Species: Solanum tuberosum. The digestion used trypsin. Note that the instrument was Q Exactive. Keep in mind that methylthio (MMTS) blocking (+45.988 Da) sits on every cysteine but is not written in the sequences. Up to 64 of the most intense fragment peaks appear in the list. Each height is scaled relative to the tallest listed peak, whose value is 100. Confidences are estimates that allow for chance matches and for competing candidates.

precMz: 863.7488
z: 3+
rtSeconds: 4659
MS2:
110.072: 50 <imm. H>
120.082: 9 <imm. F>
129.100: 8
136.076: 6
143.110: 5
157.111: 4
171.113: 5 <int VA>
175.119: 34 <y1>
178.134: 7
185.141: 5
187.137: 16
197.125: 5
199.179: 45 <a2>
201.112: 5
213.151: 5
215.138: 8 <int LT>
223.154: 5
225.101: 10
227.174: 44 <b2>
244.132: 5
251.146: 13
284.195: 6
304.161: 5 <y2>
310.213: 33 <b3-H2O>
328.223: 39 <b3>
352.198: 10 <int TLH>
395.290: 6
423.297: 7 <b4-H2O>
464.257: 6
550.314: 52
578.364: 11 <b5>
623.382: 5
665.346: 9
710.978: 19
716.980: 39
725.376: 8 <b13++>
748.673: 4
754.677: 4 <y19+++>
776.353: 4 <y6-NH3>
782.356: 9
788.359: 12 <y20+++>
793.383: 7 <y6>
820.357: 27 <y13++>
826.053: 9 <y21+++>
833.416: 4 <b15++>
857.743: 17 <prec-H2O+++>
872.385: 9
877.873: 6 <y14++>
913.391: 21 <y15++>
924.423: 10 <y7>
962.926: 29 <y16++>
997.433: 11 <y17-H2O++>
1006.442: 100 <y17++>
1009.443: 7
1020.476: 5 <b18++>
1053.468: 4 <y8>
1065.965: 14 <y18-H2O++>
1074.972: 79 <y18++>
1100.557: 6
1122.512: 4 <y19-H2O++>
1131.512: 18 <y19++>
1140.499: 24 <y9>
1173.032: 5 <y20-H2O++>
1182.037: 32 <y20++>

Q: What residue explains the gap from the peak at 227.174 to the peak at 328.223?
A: Here the gap is 101.049, a match for threonine (T) with its residue mass of 101.048.

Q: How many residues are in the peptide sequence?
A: 22 amino acid residues.

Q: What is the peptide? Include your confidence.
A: LLTLHSVADRNNDSEMQDFVER
Posterior probability: 99%